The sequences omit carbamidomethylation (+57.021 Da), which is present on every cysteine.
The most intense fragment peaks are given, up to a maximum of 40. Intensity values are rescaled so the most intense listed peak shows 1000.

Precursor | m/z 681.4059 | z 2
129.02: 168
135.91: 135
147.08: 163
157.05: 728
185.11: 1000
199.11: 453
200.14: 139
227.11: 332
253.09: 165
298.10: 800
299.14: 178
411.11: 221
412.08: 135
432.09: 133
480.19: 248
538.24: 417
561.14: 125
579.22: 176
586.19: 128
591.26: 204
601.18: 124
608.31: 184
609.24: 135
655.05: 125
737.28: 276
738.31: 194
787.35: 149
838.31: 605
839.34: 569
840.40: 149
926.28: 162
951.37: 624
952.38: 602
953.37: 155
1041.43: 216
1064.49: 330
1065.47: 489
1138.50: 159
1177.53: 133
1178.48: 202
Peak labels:
147.08 → y1
480.19 → y4
608.31 → y5
737.28 → y6
838.31 → y7
951.37 → y8
1064.49 → y9
1177.53 → y10
185.11 → b2
298.10 → b3
411.11 → b4
129.02 → y1-H2O
591.26 → y5-NH3
157.05 → a2
135.91 → Imm-Y
Suggested sequence: AIILLTEQGYIK (very high)
Modified residues: none
Precursor mass error: +0.5 ppm
Explained intensity: 50%
Protein match: DNA gyrase subunit A (gyrA, Q10X34)
Protein positions: 509-520
Taxon: Trichodesmium erythraeum

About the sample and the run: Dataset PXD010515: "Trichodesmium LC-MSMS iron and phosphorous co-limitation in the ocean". Sample species: Trichodesmium erythraeum IMS101. Recorded for this sample: strain: IMS101. Proteolysis: trypsin. Measurements were performed with Orbitrap Fusion as the instrument. Fragment tolerance: 0.5 m/z.